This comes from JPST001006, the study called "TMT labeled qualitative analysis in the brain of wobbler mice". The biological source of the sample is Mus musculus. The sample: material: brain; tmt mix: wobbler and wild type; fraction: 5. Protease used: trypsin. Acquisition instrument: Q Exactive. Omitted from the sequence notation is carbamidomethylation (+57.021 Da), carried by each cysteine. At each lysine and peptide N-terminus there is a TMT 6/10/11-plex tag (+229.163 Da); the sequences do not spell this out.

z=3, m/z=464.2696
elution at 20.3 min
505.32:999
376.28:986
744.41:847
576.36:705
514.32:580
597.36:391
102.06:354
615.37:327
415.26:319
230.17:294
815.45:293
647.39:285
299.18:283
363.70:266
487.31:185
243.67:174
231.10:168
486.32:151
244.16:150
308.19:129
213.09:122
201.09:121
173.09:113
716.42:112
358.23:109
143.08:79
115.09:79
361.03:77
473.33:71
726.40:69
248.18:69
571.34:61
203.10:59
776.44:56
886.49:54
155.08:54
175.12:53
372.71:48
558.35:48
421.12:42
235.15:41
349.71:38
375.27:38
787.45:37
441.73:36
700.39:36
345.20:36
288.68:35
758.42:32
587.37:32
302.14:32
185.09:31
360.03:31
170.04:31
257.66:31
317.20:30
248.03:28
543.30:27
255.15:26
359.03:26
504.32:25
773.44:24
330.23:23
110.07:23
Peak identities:
102.06  imm(E)
115.09  internal-AA-CO
143.08  internal-AA
173.09  internal-EA-CO
201.09  internal-EA
203.10  internal-TE-CO
213.09  internal-TE-H2O
230.17  whole tag
231.10  internal-TE
244.16  y2-H2O^2+
288.68  y3^2+
302.14  internal-TEA
330.23  a1
345.20  y8^3+
358.23  b1
376.28  y1
415.26  b2
486.32  a3
487.31  y2-H2O
505.32  y2
514.32  b3
558.35  y3-H2O
576.36  y3
587.37  a4
597.36  b4-H2O
615.37  b4
647.39  y4
716.42  a5
726.40  b5-H2O
744.41  b5
758.42  y5-H2O
776.44  y5
787.45  a6
815.45  b6
886.49  b7
Plausible peptides:
  QGVTEAAEK (confidence 0.99)
PTMs: only the fixed ones | Precursor error: +0.0 ppm | Matched intensity: 82% | Bonds covered: 8 of 8 | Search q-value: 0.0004 | Residues the ladder does not order: none